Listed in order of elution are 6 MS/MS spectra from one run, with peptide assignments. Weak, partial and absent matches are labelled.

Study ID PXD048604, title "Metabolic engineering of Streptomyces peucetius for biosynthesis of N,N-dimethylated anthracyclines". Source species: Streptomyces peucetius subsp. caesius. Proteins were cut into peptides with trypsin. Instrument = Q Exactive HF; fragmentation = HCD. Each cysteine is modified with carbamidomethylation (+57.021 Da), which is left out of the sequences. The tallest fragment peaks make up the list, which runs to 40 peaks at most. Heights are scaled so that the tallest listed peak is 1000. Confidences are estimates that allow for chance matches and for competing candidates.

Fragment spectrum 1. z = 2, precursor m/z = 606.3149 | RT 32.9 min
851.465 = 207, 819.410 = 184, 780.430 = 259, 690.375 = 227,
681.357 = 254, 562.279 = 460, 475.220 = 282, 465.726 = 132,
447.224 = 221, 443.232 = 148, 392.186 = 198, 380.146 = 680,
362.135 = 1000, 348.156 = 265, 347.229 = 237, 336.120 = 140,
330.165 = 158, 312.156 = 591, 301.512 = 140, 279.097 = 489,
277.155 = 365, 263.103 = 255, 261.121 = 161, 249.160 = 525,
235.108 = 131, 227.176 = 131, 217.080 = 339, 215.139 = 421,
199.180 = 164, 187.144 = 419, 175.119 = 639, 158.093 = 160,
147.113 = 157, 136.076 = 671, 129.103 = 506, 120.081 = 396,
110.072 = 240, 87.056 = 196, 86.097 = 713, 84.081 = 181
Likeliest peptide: unassigned

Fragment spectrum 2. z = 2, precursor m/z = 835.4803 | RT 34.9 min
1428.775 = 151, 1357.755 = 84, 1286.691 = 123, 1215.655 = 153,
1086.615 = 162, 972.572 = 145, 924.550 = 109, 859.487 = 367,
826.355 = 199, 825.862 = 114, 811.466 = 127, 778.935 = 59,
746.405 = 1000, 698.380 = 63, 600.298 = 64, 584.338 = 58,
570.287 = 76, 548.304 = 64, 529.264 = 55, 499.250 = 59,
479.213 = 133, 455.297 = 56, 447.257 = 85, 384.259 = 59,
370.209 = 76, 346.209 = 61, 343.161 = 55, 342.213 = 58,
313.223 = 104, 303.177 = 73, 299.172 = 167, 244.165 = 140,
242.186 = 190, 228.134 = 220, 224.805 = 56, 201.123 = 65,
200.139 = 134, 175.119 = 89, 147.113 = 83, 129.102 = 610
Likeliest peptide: no reliable match

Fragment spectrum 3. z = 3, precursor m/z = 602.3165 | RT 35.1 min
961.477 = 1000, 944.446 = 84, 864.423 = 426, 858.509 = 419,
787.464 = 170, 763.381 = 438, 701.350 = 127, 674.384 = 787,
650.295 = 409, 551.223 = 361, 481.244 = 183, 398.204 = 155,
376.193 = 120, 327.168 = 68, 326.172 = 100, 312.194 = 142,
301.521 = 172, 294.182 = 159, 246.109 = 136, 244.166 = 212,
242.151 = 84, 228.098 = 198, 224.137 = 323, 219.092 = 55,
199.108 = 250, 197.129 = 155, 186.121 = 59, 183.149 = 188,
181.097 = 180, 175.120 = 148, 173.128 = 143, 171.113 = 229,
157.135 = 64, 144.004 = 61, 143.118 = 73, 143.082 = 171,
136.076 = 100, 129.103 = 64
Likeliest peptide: no peptide assigned
Some peaks fit a peptide that may have been co-isolated: AAVPTLVSCER, 2+, precursor 601.82. Ions: 143.082 is b2; 175.120 is y1; 242.151 is b3; 551.223 is y4; 650.295 is y5; 763.381 is y6; 864.423 is y7; 961.477 is y8

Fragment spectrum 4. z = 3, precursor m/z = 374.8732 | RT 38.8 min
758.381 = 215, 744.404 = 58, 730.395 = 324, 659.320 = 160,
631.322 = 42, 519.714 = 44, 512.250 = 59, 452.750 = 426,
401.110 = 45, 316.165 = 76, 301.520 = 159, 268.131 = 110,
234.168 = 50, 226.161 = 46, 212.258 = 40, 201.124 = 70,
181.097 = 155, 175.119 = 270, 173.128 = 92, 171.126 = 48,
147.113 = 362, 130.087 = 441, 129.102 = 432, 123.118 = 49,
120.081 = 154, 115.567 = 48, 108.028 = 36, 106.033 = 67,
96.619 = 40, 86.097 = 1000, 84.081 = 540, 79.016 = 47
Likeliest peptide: no reliable match

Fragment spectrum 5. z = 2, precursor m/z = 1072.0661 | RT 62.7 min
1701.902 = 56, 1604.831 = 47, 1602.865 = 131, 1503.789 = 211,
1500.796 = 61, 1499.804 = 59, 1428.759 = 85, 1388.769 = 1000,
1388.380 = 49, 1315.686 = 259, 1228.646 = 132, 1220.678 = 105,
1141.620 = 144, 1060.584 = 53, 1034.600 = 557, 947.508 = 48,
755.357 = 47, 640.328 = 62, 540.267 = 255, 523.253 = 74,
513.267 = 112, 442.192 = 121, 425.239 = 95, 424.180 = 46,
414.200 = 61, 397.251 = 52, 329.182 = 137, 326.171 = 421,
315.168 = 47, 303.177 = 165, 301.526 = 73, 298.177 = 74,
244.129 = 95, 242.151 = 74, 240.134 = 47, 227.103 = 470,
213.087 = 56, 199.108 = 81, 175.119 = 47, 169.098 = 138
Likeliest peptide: SGAPEVVDPAWPLRPELPAAA
How sure: 90%
Error: +3.1 ppm
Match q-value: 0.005
Order taken from the database: S1-E5, P9-A10, P12-L17, P18-A21
Assigned peaks: 169.098 is int. AP; 199.108 is int. PE-CO; 213.087 is int. DP; 227.103 is int. PE; 240.134 is int. PAA; 326.171 is int. PEV; 329.182 is y4; 414.200 is a5; 424.180 is b5-H2O; 425.239 is int. PEVV; 442.192 is b5; 523.253 is b6-H2O; 540.267 is int. PEVVD; 640.328 is b7; 755.357 is b8; 1034.600 is y10; 1220.678 is y11; 1388.769 is y13; 1503.789 is y14; 1602.865 is y15

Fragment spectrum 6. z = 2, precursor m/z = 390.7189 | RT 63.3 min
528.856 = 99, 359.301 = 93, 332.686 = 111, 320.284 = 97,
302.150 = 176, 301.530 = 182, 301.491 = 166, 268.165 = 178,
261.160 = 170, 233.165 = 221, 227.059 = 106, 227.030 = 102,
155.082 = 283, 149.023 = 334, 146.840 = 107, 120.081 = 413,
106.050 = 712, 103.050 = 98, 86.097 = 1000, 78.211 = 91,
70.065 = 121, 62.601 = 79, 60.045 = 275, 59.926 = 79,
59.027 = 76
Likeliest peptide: no confident match